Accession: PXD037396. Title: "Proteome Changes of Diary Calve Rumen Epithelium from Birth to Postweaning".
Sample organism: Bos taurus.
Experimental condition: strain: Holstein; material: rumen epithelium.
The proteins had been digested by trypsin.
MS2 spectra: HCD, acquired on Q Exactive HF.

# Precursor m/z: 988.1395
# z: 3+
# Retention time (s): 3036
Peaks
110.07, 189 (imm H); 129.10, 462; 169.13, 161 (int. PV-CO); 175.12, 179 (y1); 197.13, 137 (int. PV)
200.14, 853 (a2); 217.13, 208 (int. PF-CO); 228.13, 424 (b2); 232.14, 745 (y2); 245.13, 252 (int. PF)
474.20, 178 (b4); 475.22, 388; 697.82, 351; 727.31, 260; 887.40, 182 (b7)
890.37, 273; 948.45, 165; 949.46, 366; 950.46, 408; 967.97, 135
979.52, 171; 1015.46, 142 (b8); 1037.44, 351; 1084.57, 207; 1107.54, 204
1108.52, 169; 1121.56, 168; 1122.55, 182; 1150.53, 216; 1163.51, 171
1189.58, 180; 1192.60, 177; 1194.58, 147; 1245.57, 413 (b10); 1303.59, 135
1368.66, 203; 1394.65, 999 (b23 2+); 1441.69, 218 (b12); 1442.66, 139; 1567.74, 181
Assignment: NIMDLYHQTEPVKPFLFYHDQNGR, highly likely, 90%
Modifications: none
Theoretical neutral mass: 2961.4232 Da
Explained intensity: 48%
Neutral mass: 2961.397 Da
Order not fixed by the main ion series: N1-I2, M3-D4, L5-H7, T9-E10, P11-V12, K13-N22